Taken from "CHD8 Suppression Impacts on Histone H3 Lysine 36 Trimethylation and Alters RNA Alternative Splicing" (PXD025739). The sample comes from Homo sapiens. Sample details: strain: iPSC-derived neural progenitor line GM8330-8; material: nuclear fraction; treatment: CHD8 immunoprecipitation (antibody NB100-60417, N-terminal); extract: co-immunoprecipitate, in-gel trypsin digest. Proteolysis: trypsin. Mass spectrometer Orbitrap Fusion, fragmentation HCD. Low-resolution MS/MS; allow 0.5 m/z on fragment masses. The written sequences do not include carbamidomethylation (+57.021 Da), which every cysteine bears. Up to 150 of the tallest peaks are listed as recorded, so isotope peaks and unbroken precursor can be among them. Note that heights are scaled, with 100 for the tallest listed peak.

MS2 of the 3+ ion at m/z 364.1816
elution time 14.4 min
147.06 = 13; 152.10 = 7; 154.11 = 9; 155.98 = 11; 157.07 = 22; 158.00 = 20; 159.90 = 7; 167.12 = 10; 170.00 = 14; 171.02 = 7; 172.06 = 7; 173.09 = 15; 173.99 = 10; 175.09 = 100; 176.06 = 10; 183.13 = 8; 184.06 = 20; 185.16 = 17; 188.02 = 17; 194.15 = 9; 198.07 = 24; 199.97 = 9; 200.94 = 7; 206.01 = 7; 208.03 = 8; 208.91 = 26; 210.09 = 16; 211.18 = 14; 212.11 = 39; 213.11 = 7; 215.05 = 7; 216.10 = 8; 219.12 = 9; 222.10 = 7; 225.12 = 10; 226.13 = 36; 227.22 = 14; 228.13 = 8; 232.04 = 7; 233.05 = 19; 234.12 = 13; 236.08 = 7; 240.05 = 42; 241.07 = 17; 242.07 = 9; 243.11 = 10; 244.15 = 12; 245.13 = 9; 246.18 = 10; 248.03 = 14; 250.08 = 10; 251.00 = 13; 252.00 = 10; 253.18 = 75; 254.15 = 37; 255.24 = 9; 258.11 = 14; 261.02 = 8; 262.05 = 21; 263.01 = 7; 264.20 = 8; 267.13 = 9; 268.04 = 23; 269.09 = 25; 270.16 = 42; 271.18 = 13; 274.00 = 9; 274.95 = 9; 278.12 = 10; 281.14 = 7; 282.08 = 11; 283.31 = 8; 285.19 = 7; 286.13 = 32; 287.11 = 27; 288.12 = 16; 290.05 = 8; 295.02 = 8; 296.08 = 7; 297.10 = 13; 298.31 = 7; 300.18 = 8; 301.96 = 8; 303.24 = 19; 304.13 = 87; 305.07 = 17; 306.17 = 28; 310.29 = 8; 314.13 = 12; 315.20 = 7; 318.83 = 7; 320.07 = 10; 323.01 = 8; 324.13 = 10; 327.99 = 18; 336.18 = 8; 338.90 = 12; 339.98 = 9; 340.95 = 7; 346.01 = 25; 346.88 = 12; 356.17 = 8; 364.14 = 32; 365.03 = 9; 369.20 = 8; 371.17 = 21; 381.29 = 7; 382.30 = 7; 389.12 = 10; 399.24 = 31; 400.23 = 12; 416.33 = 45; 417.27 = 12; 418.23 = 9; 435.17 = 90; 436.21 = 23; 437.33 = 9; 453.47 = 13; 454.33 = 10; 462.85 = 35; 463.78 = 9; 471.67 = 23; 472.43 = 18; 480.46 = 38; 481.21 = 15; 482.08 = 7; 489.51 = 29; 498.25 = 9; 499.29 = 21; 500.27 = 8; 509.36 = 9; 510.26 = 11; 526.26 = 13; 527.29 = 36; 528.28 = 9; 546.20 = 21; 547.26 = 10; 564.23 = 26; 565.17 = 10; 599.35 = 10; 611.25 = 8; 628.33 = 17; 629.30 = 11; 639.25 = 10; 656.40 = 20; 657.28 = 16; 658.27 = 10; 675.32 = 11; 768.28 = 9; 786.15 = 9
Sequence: LREQEMER
Confidence: 99%
Not ruled out: -
PTMs: none; Molecular formula: C43H75N15O16S; Precursor mass error: -0.7 ppm; Explained intensity: 24%; Bond coverage: 6 of 7; Measured neutral mass: 1089.523 Da
Peak annotations: y1 175.09 | y2 304.13 | y3 435.17 | y4 564.23 | b2 270.16 | b3 399.24 | b4 527.29 | b4^2 264.20 | b5 656.40 | b2-NH3 253.18 | b3-H2O 381.29 | a3 371.17 | y3 13C 436.21 | b4 13C 528.28 | y4 13C 565.17